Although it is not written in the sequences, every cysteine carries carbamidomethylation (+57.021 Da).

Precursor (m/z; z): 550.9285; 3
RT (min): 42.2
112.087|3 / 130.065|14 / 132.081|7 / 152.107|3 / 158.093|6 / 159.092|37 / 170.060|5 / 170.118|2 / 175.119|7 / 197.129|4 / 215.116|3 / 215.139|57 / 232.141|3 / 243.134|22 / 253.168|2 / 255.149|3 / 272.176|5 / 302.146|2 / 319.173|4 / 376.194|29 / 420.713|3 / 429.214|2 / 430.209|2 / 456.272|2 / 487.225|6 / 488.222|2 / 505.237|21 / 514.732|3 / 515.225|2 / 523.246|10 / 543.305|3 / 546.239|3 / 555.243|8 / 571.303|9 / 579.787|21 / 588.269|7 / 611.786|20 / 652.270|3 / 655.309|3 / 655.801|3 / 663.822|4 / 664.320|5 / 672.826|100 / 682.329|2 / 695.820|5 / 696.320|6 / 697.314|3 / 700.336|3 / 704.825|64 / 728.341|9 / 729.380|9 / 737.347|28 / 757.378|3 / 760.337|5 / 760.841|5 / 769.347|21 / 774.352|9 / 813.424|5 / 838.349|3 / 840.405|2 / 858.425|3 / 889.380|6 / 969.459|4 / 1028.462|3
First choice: LEWLRDWM(ox)EGSGR [confident, 99%]
Bond coverage: 11 of 12
Protein: Nyctalopin (NYX, Q9GZU5)
Protein positions: 339-351
Measured neutral mass: 1649.764 Da
Interpreted peaks: 672.826: y11-64^2, 704.825: y11^2, 215.139: a2, 159.092: immonium W, 376.194: y4, 737.347: y12-64^2, 243.134: b2, 505.237: y5, 769.347: y12^2, 579.787: y10-64^2, 611.786: y10^2, 523.246: y9-64^2, 774.352: y7-64, 571.303: internal WLRD, 555.243: y9^2, 175.119: y1, 696.320: y11-18^2 isotope, 487.225: y5-18, 158.093: y1-17, 889.380: y8-64, 760.841: y12-17^2, 760.337: y12-18^2, 813.424: b6, 695.820: y11-18^2, 319.173: y3, 652.270: y6, 215.116: y2-17, 232.141: y2, 112.087: immonium R-17, 838.349: y7, 546.239: y9-18^2, 429.214: b3, 456.272: internal WLR, 302.146: y3-17

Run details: Organism(s): Homo sapiens. Proteins were proteolysed with trypsin. Peptides were fragmented with HCD.